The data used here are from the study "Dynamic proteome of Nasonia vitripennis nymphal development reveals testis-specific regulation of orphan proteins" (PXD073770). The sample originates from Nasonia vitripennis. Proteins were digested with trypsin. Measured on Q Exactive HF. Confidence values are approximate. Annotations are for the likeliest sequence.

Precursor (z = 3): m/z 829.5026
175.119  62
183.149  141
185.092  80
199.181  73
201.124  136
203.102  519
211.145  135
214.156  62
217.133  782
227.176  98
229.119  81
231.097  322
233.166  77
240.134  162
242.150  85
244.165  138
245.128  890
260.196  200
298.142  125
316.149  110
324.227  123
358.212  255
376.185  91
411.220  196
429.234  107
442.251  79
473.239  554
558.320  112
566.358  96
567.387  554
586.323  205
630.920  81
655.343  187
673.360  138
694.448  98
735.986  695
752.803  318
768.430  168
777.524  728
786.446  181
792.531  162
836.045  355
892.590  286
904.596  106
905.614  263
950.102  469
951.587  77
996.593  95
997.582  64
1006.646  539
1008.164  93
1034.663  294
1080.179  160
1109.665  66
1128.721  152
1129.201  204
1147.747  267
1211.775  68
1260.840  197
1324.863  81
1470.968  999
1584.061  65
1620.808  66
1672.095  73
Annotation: y2 +LK (260.196), y5 +PPI (567.387), y7 +PL (777.524), y8 +K (905.614), y9 +E (1034.663), y10 +I (1147.747), y11 +L (1260.840), y11^2 (630.920), y13 +PI (1470.968), y13^2 (735.986), y14 +L (1584.061), y14^2 (792.531), y15^2 +S (836.045), y16^2 +L (892.590), y17^2 +D (950.102), y18^2 +L (1006.646), y19^2 +F (1080.179), y20^3 +P (752.803), b2 +TE (231.097), a2 (203.102), internal LP-CO (183.149), internal IL-CO (199.181), internal LS (201.124), internal LP (211.145), internal PF-CO (217.133), internal IL (227.176), internal LD (229.119), internal PF (245.128), internal DLS-H2O (298.142), internal DLS (316.149), internal LPI (324.227), internal PFL (358.212), internal FLD (376.185), internal LDLS (429.234), internal PFLD (473.239), internal PILIE (566.358), internal PFLDL (586.323), internal PFLDLS (673.360), internal PILIEK (694.448)
Call: TEPFLDLSLPILIEKPLPPILK, probability 99%
Formula: C121H200N24O31; Monoisotopic mass: 2485.4811 Da; Intensity explained: 81%; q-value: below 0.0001; Organism: Nasonia vitripennis; Observed mass: 2485.486 Da; Order not shown by the fragments: T1-E2, P10-I11, P16-L17, P18-I20, L21-K22